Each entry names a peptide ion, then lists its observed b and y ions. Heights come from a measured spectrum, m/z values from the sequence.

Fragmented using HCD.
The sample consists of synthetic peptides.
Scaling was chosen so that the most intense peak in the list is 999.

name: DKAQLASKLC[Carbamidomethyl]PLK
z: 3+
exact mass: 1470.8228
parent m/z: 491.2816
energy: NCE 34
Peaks
	147.113	999 = y(1)
	244.129	160 = b(2)
	260.197	150 = y(2)
	278.658	20 = b(5)++
	314.177	20 = b(6)++
	315.166	60 = b(3)
	357.250	230 = y(3)
	379.733	40 = y(6)++
	423.249	80 = y(7)++
	443.225	110 = b(4)
	458.768	70 = y(8)++
	478.282	20 = b(9)++
	515.310	100 = y(9)++
	517.280	150 = y(4)
	556.309	90 = b(5)
	558.298	80 = b(10)++
	579.339	70 = y(10)++
	606.824	20 = b(11)++
	614.858	310 = y(11)++
	627.346	60 = b(6)
	630.364	190 = y(5)
	678.905	70 = y(12)++
	714.378	30 = b(7)
	758.459	40 = y(6)
	845.491	150 = y(7)
	916.528	110 = y(8)
	1029.613	60 = y(9)
$$$$

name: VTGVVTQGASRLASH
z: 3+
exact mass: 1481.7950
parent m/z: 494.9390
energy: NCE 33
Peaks
	156.077	649 = y(1)
	201.123	699 = b(2)
	243.109	310 = y(2)
	258.145	450 = b(3)
	314.146	70 = y(3)
	357.213	250 = b(4)
	399.714	60 = y(8)++
	427.230	40 = y(4)
	463.744	300 = y(9)++
	514.268	999 = y(10)++
	563.802	859 = y(11)++
	583.331	40 = y(5)
	613.336	140 = y(12)++
	641.847	669 = y(13)++
	670.363	160 = y(6)
	692.371	350 = y(14)++
	741.400	110 = y(7)
	742.409	30 = b(8)
	798.422	839 = y(8)
	926.480	370 = y(9)
	1027.528	519 = y(10)
	1126.596	110 = y(11)
$$$$

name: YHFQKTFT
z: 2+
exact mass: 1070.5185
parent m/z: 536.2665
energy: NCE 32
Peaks
	120.066	70 = y(1)
	267.134	170 = y(2)
	301.130	999 = b(2)
	312.671	50 = y(5)++
	386.205	100 = y(6)++
	403.203	60 = b(6)++
	448.198	210 = b(3)
	454.735	420 = y(7)++
	476.737	60 = b(7)++
	496.277	170 = y(4)
	576.257	70 = b(4)
	624.335	140 = y(5)
	704.352	80 = b(5)
	771.404	210 = y(6)
	805.399	80 = b(6)
	908.462	20 = y(7)
$$$$

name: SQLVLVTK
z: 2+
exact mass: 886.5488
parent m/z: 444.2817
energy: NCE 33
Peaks
	147.113	190 = y(1)
	216.098	999 = b(2)
	248.160	629 = y(2)
	329.182	160 = b(3)
	347.229	390 = y(3)
	428.250	30 = b(4)
	460.313	430 = y(4)
	559.381	450 = y(5)
	672.465	849 = y(6)
$$$$